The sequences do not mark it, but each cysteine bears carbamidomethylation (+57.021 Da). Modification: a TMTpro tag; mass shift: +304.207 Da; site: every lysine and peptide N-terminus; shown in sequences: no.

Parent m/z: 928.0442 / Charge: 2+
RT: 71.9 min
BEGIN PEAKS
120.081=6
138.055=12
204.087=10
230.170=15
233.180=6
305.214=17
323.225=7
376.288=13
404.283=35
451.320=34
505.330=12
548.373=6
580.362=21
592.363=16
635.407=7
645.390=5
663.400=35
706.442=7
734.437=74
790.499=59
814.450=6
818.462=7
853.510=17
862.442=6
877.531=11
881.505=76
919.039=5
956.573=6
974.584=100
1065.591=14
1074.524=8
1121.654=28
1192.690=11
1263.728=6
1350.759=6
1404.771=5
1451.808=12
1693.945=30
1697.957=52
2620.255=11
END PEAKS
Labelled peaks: 451.32 -> y1, 580.36 -> y2, 790.50 -> y4, 877.53 -> y5, 974.58 -> y6, 1121.65 -> y7, 1192.69 -> y8, 1263.73 -> y9, 1350.76 -> y10, 1451.81 -> y11, 404.28 -> b1, 505.33 -> b2, 592.36 -> b3, 663.40 -> b4, 734.44 -> b5, 881.51 -> b6, 1065.59 -> b8, 1404.77 -> b11, 956.57 -> y6-H2O, 645.39 -> b4-H2O, 376.29 -> a1, 635.41 -> a4, 706.44 -> a5, 853.51 -> a6, 919.04 -> parent-H2O++, 120.08 -> imm F, 305.21 -> cleaved tag
Hits:
  VTSAAFPSPIEK (prob. 0.99)
PTMs: only the fixed ones
Chemical formula: C73[13C]14H141N15[15N]4O24
Monoisotopic mass: 1854.0748 Da
Error: -0.5 ppm
Share of listed intensity explained: 78%
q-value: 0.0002
Precursor neutral mass: 1854.074 Da

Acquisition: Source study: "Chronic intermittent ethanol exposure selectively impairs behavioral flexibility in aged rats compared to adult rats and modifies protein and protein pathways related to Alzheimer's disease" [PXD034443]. Organism: Rattus norvegicus. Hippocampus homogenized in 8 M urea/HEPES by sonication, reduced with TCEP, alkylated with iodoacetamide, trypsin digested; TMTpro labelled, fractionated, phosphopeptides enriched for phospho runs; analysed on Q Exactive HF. Cleaved with trypsin. Spectra were acquired on Q Exactive HF.